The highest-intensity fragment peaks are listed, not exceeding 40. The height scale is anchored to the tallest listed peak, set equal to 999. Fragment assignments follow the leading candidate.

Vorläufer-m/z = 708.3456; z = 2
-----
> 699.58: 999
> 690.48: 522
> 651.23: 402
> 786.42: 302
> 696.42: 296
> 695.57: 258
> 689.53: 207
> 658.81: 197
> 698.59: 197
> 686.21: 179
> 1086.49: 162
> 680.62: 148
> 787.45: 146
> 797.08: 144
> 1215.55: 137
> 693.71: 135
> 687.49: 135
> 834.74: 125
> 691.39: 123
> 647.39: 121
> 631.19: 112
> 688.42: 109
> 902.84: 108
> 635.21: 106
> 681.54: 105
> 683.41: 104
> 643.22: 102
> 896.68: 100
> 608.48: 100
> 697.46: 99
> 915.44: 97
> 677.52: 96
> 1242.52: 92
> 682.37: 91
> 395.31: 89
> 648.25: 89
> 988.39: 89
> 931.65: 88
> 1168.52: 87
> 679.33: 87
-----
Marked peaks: 395.31 [y(3)] | 689.53 [y(5)] | 786.42 [y(6)] | 915.44 [y(7)] | 1086.49 [y(9)] | 1215.55 [y(10)] | 608.48 [y(10)^2] | 658.81 [y(11)^2] | 1168.52 [b(10)] | 699.58 [p-H2O^2] | 787.45 [y(6) isotope]
Call: VTEGNEPFFFTK
Match probability: 0.99
Modifications: none | Molecular formula: C67H94N14O20 | Intensity explained: 37% | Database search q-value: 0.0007 | Protein match: HP domain-containing protein (KP509_23G079800, A0A8T2S3K6) | Location: 703-714 | Protein's organism: Ceratopteris richardii | Precursor neutral mass: 1414.677 Da | Residues the ladder does not order: G4-N5, T11-K12

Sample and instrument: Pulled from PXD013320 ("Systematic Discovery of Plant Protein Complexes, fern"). This sample is of Ceratopteris richardii origin. Recorded for this sample: run type: fraction series; material: frond extract; extract: native extract, size exclusion chromatography. The protease used was trypsin. Spectrometer: Orbitrap Fusion. Fragment tolerance: 0.5 m/z.